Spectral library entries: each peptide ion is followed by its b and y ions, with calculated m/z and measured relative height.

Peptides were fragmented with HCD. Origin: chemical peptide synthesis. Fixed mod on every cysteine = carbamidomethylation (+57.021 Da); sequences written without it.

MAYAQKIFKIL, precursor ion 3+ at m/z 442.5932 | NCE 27
132.1019 : 14 y1
203.0849 : 31 b2
245.1860 : 26 y2
317.2203 : 3 y5(2+)
366.1482 : 7 b3
373.2809 : 10 y3
381.2678 : 3 y6(2+)
437.1853 : 3 b4
445.2971 : 5 y7(2+)
480.8157 : 28 y8(2+)
520.3494 : 19 y4
562.3474 : 76 y9(2+)
565.2439 : 2 b5
597.8659 : 100 y10(2+)
633.4334 : 11 y5
761.5284 : 12 y6
889.5870 : 6 y7
960.6241 : 10 y8

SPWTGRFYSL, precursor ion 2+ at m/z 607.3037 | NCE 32
132.1019 : 18 y1
185.0921 : 22 b2
219.1339 : 17 y2
343.1745 : 3 b6(2+)
371.1714 : 11 b3
416.7086 : 2 b7(2+)
472.2191 : 4 b4
498.2403 : 7 b8(2+)
515.2612 : 3 y8(2+)
541.7563 : 3 b9(2+)
563.7877 : 23 y9(2+)
685.3668 : 11 y5
742.3882 : 57 y6
832.4100 : 6 b7
843.4359 : 100 y7
995.4734 : 10 b8
1029.5153 : 84 y8
1126.5680 : 3 y9

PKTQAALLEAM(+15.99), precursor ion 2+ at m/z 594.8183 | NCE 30
166.0532 : 100 y1
226.1550 : 13 b2
237.0903 : 96 y2
327.2027 : 3 b3
355.7134 : 2 b7(2+)
366.1329 : 13 y3
412.2554 : 2 b8(2+)
455.2613 : 6 b4
476.7767 : 10 b9(2+)
479.2170 : 19 y4
512.2953 : 5 b10(2+)
526.2984 : 10 b5
592.3011 : 8 y5
597.3355 : 21 b6
663.3382 : 3 y6
710.4196 : 37 b7
734.3753 : 2 y7
823.5036 : 32 b8
952.5462 : 37 b9
1023.5833 : 27 b10

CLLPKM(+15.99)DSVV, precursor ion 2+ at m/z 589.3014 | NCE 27
118.0863 : 16 y1
217.1547 : 15 y2
274.1220 : 100 b2
380.1982 : 3 b6(2+)
387.2061 : 71 b3
396.2020 : 2 y7(2+)
437.7117 : 7 b7(2+)
452.7440 : 5 y8(2+)
481.2277 : 39 b8(2+)
484.2588 : 2 b4
530.7619 : 11 b9(2+)
694.3440 : 5 y6
759.3892 : 6 b6
791.3968 : 95 y7
874.4161 : 7 b7
904.4808 : 42 y8
961.4482 : 46 b8
1060.5166 : 20 b9

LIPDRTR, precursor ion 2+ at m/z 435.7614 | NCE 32
175.1190 : 5 y1
227.1754 : 7 b2
274.1510 : 1 y4(2+)
276.1666 : 3 y2
322.6774 : 100 y5(2+)
379.2194 : 14 y6(2+)
432.2677 : 8 y3
547.2947 : 1 y4
644.3475 : 42 y5

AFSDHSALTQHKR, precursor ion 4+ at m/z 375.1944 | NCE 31
175.1190 : 86 y1
219.1128 : 13 b2
220.6400 : 31 y3(2+)
284.6693 : 3 y4(2+)
285.1716 : 3 y7(3+)
303.2139 : 52 y2
335.1932 : 31 y5(2+)
359.8686 : 75 y9(3+)
391.7352 : 21 y6(2+)
398.2109 : 27 y10(3+)
427.2216 : 86 y11(3+)
440.2728 : 100 y3
470.7698 : 68 y8(2+)
476.2444 : 28 y12(3+)
539.2993 : 42 y9(2+)
568.3314 : 57 y4
596.8127 : 13 y10(2+)
640.3287 : 25 y11(2+)
645.2627 : 10 b6
669.3791 : 58 y5
782.4631 : 20 y6
853.5002 : 17 y7
940.5323 : 28 y8

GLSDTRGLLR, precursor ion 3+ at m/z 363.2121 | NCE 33
171.1128 : 5 b2
175.1190 : 31 y1
288.2030 : 4 y2
307.7085 : 2 y5(2+)
358.2323 : 100 y6(2+)
415.7458 : 4 y7(2+)
458.3085 : 20 y4
459.2618 : 44 y8(2+)
630.3206 : 6 b6

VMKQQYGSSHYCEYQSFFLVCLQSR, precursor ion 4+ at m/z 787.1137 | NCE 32
175.1190 : 18 y1
231.1162 : 4 b2
262.1510 : 18 y2
332.1658 : 9 y5(2+)
381.7000 : 7 y6(2+)
390.2096 : 20 y3
487.2697 : 4 b4
503.2936 : 27 y4
615.3283 : 7 b5
663.3243 : 100 y5
762.3927 : 82 y6
778.3916 : 9 b6
799.8400 : 16 b13(2+)
875.4767 : 42 y7
881.3716 : 9 b14(2+)
945.4009 : 9 b15(2+)
988.9169 : 9 b16(2+)
1022.5452 : 27 y8
1062.4512 : 7 b17(2+)
1135.9854 : 2 b18(2+)
1169.6135 : 7 y9
1256.6456 : 4 y10

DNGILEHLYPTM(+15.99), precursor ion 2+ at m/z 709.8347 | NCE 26
166.0532 : 20 y1
230.0771 : 6 b2
267.1009 : 10 y2
287.0986 : 14 b3
364.1537 : 100 y3
400.1827 : 5 b4
527.2170 : 5 y4
777.3600 : 1 y6
779.3682 : 3 b7
892.4523 : 12 b8
906.4026 : 3 y7
1019.4866 : 11 y8
1055.5156 : 49 b9
1132.5707 : 1 y9
1189.5922 : 2 y10
1253.6161 : 2 b11

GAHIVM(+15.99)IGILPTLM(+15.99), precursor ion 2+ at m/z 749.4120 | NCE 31
166.0532 : 42 y1
266.1248 : 14 b3
279.1373 : 43 y2
379.2088 : 17 b4
380.1850 : 5 y3
398.2127 : 4 b8(2+)
454.7548 : 6 b9(2+)
477.2378 : 100 y4
478.2773 : 11 b5
511.2968 : 3 b10(2+)
590.3218 : 14 y5
610.3470 : 2 b12(2+)
625.3126 : 18 b6
738.3967 : 21 b7
795.4182 : 25 b8
908.5023 : 49 b9
1021.5863 : 55 b10
1219.6868 : 4 b12
1332.7708 : 2 b13

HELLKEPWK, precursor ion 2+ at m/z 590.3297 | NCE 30
147.1128 : 25 y1
267.1088 : 100 b2
333.1921 : 16 y2
380.1928 : 25 b3
424.2372 : 10 b7(2+)
430.2449 : 80 y3
493.2769 : 21 b4
517.2769 : 21 b8(2+)
521.8002 : 9 y8(2+)
559.2875 : 14 y4
621.3719 : 11 b5
687.3824 : 17 y5
750.4145 : 24 b6
800.4665 : 28 y6
913.5505 : 83 y7
1033.5465 : 16 b8
1042.5931 : 49 y8

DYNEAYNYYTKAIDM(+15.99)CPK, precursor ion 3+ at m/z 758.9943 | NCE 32
147.1128 : 2 y1
244.1656 : 62 y2
279.0975 : 60 b2
393.1405 : 41 b3
404.1962 : 23 y3
489.7410 : 11 y8(2+)
522.1830 : 25 b4
540.2648 : 5 y9(2+)
551.2316 : 77 y4
593.2202 : 5 b5
621.7965 : 21 y10(2+)
666.2585 : 53 y5
703.3282 : 27 y11(2+)
760.3496 : 40 y12(2+)
779.3427 : 42 y6
841.8813 : 90 y13(2+)
850.3798 : 77 y7
877.3998 : 100 y14(2+)
941.9211 : 42 y15(2+)
978.4747 : 26 y8
998.9426 : 68 y16(2+)
1079.5223 : 37 y9
1242.5857 : 25 y10
1405.6490 : 11 y11

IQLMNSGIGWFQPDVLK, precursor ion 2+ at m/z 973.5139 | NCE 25
147.1128 : 10 y1
242.1499 : 67 b2
260.1969 : 20 y2
355.2340 : 61 b3
359.2653 : 6 y3
474.2922 : 4 y4
486.2745 : 13 b4
571.3450 : 100 y5
600.3174 : 10 b5
687.3494 : 10 b6
699.4036 : 25 y6
730.8802 : 2 y13(2+)
744.3709 : 9 b7
796.4005 : 2 y14(2+)
846.4720 : 40 y7
852.9425 : 18 y15(2+)
857.4550 : 19 b8
914.4764 : 4 b9
916.9718 : 6 y16(2+)
1032.5513 : 19 y8
1089.5728 : 90 y9
1100.5558 : 8 b10
1202.6569 : 13 y10
1247.6241 : 7 b11
1259.6783 : 27 y11
1346.7103 : 21 y12
1375.6827 : 11 b12
1460.7533 : 25 y13
1591.7937 : 10 y14
1686.8308 : 2 b15
1704.8778 : 9 y15